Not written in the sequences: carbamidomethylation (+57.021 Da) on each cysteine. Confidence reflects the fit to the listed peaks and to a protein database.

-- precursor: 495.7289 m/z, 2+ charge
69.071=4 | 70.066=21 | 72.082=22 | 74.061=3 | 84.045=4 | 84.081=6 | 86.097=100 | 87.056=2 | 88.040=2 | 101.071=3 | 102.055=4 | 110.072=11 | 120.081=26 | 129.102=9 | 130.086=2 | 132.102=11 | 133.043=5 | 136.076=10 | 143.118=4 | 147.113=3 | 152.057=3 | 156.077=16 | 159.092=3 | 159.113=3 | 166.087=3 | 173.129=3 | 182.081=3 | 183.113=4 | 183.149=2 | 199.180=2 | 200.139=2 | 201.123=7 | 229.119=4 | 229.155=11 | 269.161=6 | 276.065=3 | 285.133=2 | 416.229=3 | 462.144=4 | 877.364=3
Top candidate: IDCWFLH 0.65
Measured neutral mass: 989.443 Da
Annotation:
69.071=4 unassigned | 70.066=21 unassigned | 72.082=22 unassigned | 74.061=3 unassigned | 84.045=4 unassigned | 84.081=6 unassigned | 86.097=100 immonium L/I | 87.056=2 unassigned | 88.040=2 immonium D | 101.071=3 unassigned | 102.055=4 unassigned | 110.072=11 immonium H | 120.081=26 immonium F | 129.102=9 unassigned | 130.086=2 unassigned | 132.102=11 unassigned | 133.043=5 immonium C(cam) | 136.076=10 unassigned | 143.118=4 unassigned | 147.113=3 unassigned | 152.057=3 unassigned | 156.077=16 y1 | 159.092=3 immonium W | 159.113=3 unassigned | 166.087=3 unassigned | 173.129=3 unassigned | 182.081=3 unassigned | 183.113=4 unassigned | 183.149=2 unassigned | 199.180=2 unassigned | 200.139=2 unassigned | 201.123=7 a2 | 229.119=4 b2 | 229.155=11 unassigned | 269.161=6 y2 | 276.065=3 internal DC | 285.133=2 unassigned | 416.229=3 y3 | 462.144=4 internal DCW | 877.364=3 y6

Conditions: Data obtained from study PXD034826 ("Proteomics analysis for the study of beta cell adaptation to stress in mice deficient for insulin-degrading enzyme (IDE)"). organism=Mus musculus. Enzymatic digestion was performed using trypsin. Spectrometer: timsTOF. Charge deconvolution was applied to those fragments whose charge was readable.